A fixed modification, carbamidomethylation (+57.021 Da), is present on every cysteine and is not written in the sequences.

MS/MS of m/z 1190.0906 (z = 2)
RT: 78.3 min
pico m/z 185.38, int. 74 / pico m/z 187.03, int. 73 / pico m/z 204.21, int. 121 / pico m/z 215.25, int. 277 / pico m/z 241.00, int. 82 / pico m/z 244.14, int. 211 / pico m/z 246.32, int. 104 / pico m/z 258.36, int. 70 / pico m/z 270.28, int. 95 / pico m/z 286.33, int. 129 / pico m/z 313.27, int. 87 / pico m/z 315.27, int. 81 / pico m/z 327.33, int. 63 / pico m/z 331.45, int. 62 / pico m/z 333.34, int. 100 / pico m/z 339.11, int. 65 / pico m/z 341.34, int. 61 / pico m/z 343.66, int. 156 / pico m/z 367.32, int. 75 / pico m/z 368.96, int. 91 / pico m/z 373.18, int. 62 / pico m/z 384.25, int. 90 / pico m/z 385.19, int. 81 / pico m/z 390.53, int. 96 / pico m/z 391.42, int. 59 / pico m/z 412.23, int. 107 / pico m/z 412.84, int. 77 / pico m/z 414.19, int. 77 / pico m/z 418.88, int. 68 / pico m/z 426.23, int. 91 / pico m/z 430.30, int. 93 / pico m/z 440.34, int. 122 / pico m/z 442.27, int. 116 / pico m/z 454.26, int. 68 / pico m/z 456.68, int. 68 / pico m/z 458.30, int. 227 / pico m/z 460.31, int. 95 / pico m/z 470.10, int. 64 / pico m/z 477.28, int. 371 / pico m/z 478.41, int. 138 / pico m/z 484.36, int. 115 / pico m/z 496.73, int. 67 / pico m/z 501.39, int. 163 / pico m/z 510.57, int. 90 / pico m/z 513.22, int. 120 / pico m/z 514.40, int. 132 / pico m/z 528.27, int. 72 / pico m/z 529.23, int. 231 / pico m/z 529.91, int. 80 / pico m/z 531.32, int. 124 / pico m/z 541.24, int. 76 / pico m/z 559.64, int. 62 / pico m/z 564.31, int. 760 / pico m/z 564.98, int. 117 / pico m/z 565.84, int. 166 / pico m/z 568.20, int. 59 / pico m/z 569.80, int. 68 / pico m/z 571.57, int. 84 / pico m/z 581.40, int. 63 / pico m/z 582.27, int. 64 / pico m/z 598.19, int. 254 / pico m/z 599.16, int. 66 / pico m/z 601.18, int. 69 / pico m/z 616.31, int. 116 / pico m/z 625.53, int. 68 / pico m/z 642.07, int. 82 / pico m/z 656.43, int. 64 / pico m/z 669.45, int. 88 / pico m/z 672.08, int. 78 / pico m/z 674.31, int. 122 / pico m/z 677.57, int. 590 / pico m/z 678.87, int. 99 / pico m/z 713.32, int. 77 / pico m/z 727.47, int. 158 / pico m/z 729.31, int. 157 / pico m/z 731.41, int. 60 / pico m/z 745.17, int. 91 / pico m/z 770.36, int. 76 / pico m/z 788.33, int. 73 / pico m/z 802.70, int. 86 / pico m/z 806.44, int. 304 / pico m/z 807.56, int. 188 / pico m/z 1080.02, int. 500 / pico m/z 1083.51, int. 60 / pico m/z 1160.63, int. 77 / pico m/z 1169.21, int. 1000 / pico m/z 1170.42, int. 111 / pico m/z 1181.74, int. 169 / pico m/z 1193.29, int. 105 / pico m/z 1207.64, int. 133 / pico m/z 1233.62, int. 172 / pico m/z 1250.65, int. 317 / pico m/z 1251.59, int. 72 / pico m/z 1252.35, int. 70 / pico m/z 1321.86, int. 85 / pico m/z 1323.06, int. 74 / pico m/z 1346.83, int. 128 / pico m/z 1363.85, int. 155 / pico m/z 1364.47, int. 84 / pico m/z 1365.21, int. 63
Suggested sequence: DVAGDASESALLK(carb)CIELSSGSVK
P(correct): 0.90
Modifications: carbamylation on K13
Elemental formula: C98H167N27O39S
Calculated mass: 2378.1635 Da
Precursor mass error: +1.3 ppm
Share of listed intensity explained: 39%
Bond coverage: 15 of 22
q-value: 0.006
Precursor neutral mass: 2378.167 Da
Residues the ladder does not order: D1-V2, G4-D5, S9-L11, K13-I15, V22-K23
Peak annotations: [(215.25, "b2"), (246.32, "y2"), (258.36, "a3"), (286.33, "b3"), (315.27, "a4 or y3-18"), (333.34, "y3"), (390.53, "y4"), (430.30, "a5"), (440.34, "b5-18"), (458.30, "b5"), (460.31, "y5-17"), (477.28, "y5"), (478.41, "y5 13C"), (501.39, "a6"), (529.23, "b6"), (564.31, "y6"), (616.31, "b7"), (677.57, "y7"), (727.47, "b8-18"), (745.17, "b8"), (806.44, "y8"), (807.56, "y8 13C"), (1250.65, "y11"), (1251.59, "y11 13C"), (1346.83, "y12-17"), (1363.85, "y12")]

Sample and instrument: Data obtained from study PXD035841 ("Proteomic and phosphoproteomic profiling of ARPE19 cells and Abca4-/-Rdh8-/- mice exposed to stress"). Organisms in this study: Homo sapiens and Mus musculus. Conditions of this sample: genotype: Abca4-/-Rdh8-/- double knockout; material: retina. Protein digestion was performed with trypsin. Instrument: Orbitrap Fusion Lumos (fragmentation by HCD). Fragment m/z values are accurate only to about 0.5.